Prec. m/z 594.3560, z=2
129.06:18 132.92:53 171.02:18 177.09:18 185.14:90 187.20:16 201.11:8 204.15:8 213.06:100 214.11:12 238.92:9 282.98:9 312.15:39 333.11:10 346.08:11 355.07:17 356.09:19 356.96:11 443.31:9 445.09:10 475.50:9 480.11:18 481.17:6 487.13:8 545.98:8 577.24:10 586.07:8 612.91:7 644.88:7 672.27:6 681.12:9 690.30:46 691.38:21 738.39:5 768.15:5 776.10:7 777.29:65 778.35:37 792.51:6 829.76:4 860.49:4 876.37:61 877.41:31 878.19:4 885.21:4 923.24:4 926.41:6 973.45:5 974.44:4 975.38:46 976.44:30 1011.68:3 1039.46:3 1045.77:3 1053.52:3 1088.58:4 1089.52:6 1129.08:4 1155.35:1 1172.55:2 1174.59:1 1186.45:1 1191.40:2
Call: VLVVSPLFEGK
Assignment confidence: very strong
Modified residues: none | Elemental formula: C57H94N12O15 | Calculated monoisotopic mass: 1186.6962 Da | Precursor mass error: +1.1 ppm | Intensity explained: 65% | Bond coverage: 8 of 10 | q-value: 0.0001 | Taxon: Xenopus laevis | Observed mass: 1186.697 Da | Stretches of unproven order: P6-L7, G10-K11
Fragment annotation:
mz,ion
129.06,y1-H2O
185.14,a2
204.15,y2
213.06,b2
312.15,b3
333.11,y3
346.08,y6²⁺
480.11,y4
481.17,y4 13C
577.24,b6-H2O
672.27,y6-H2O
690.30,y6
691.38,y6 13C
777.29,y7
778.35,y7 13C
876.37,y8
877.41,y8 13C
975.38,y9
976.44,y9 13C
1088.58,y10

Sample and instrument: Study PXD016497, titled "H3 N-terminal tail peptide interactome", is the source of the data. The sample was taken from Xenopus laevis. Recorded for this sample: material: egg extract; extract: biotinylated H3.3 N-terminal tail peptide pull-down, streptavidin beads. The proteins were cleaved with trypsin. The measurements used Orbitrap Fusion as the mass spectrometer and HCD for fragmentation. Fragment tolerance: 0.5 m/z.